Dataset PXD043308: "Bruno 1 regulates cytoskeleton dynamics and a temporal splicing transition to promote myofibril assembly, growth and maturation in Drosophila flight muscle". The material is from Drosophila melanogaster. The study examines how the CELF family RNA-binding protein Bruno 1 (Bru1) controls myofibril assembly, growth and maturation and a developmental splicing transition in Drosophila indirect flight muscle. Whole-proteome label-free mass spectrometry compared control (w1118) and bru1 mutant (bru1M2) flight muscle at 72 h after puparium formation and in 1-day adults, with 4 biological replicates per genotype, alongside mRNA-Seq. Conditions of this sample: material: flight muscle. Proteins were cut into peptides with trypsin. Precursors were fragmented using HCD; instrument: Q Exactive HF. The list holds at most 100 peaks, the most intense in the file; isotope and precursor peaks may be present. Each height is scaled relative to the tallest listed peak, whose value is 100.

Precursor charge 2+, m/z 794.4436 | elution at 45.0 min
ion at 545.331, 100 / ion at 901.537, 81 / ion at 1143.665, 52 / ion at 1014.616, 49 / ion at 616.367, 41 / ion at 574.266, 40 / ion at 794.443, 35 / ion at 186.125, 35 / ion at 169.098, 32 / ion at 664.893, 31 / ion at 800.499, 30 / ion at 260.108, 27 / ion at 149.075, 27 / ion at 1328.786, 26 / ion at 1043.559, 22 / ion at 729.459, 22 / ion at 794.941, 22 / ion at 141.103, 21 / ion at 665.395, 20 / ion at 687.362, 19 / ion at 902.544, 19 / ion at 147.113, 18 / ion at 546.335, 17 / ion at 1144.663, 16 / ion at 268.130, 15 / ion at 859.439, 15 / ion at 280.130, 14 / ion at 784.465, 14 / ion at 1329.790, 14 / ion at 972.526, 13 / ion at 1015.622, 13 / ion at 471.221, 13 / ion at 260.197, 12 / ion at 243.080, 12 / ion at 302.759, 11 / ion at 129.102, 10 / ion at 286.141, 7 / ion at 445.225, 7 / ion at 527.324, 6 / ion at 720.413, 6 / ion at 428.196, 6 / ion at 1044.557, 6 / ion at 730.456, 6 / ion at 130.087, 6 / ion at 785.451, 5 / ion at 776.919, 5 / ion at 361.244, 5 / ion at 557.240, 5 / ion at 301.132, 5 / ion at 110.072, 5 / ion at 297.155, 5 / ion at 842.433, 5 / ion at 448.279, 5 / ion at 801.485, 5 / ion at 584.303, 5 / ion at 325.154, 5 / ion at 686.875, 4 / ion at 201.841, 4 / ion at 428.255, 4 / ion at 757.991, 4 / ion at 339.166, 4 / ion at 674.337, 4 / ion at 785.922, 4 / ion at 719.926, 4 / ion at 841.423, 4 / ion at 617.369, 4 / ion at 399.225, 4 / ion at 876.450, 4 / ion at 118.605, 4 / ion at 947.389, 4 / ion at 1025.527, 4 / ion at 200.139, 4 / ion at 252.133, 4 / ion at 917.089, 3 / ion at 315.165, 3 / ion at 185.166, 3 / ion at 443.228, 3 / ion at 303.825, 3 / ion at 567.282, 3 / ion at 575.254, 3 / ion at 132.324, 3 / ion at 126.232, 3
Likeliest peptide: MQK(+57.02)EITALAPSTIK (90%)
PTMs: carbamidomethylation on K3
Monoisotopic mass: 1586.8702 Da
Precursor error: +1.6 ppm
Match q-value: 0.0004
Measured neutral mass: 1586.873 Da
Residues whose order the peaks leave open: M1-Q2
Labelled peaks: y(1)-H2O at 129.102; y(1)-NH3 at 130.087; internal-AP-CO at 141.103; y(1) at 147.113; internal-AP at 169.098; b(2)-NH3 at 243.080; b(2) at 260.108; y(2) at 260.197; internal-PST-H2O at 268.130; internal-PST at 286.141; internal-K(+57.02)E-H2O at 297.155; internal-K(+57.02)E at 315.165; y(3) at 361.244; internal-PSTI at 399.225; b(3)-NH3 at 428.196; internal-K(+57.02)EI at 428.255; internal-QK(+57.02)E at 443.228; b(3) at 445.225; y(4) at 448.279; y(5)-H2O at 527.324; y(5) at 545.331; y(5) 13C at 546.335; b(4)-NH3 at 557.240; b(4) at 574.266; y(6) at 616.367; y(6) 13C at 617.369; y(12)++ at 664.893; y(12)++ 13C at 665.395; y(13)-H2O++ at 719.926; y(13)-NH3++ at 720.413; y(7) at 729.459; y(7) 13C at 730.456; parent-H2O++ at 785.451; parent-NH3++ at 785.922; parent++ at 794.443; parent++ 13C at 794.941; y(8) at 800.499; b(7)-H2O at 841.423; b(7) at 859.439; y(9) at 901.537; y(9) 13C at 902.544; b(8) at 972.526; y(10) at 1014.616; y(10) 13C at 1015.622; b(9) at 1043.559; b(9) 13C at 1044.557; y(11) at 1143.665; y(11) 13C at 1144.663; y(12) at 1328.786; y(12) 13C at 1329.790